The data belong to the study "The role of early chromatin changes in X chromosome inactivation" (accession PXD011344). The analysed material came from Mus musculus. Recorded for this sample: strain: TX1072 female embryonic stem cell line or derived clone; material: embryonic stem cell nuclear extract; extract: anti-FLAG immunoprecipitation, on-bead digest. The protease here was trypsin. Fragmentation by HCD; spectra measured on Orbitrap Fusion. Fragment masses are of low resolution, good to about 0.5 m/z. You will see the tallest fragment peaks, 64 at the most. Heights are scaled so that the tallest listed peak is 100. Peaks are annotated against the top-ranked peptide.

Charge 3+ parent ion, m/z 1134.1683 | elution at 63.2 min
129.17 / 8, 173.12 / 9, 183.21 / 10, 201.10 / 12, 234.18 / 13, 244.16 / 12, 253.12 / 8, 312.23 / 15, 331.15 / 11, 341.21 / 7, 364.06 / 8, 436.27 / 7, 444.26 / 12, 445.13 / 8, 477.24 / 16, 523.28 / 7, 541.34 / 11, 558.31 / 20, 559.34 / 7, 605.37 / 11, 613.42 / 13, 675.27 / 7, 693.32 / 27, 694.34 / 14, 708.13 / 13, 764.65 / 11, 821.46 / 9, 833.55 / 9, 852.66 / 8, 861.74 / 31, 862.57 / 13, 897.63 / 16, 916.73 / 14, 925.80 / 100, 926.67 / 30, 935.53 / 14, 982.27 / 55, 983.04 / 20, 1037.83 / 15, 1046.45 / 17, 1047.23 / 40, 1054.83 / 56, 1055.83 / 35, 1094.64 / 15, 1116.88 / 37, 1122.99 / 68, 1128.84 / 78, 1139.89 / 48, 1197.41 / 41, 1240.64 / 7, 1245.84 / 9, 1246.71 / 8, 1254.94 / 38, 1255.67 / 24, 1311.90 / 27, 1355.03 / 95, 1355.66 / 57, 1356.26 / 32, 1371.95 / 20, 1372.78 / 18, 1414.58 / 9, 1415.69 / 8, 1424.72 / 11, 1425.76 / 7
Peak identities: y2 at 234.18, y4 at 477.24, y5 at 605.37, y7 at 821.46, y8 at 935.53, y11 at 1240.64, y13 at 1414.58, y13 2+ at 708.13, y14 2+ at 764.65, y16 2+ at 861.74, y18 2+ at 925.80, y19 2+ at 982.27, y20 2+ at 1046.45, y21 2+ at 1139.89, y22 2+ at 1197.41, y23 2+ at 1254.94, y25 2+ at 1355.03, b2 at 201.10, b4 at 444.26, b5 at 558.31, b6 at 693.32, y1-H2O at 129.17, y16-H2O 2+ at 852.66, y23-H2O 2+ at 1245.84, b2-H2O at 183.21, b3-H2O at 312.23, b5-NH3 at 541.34, b6-H2O at 675.27, a2 at 173.12, b19 2+ or y20-H2O 2+ at 1037.83, b5 isotope at 559.34, b6 isotope at 694.34, y13 isotope at 1415.69
Peptide call: LSENNC[Dioxidation]SLDDWEIGAGHLSSSAFNSEKNESK
Estimated confidence: fairly confident
Modified residues: dioxidation on C6
Formula: C140H214N40O57S
Precursor mass error: +1.0 ppm
Matched intensity: 50%
Source protein: LIM domain and actin-binding protein 1 (Lima1, Q9ERG0)
Position in protein: 224-254
Taxon: Mus musculus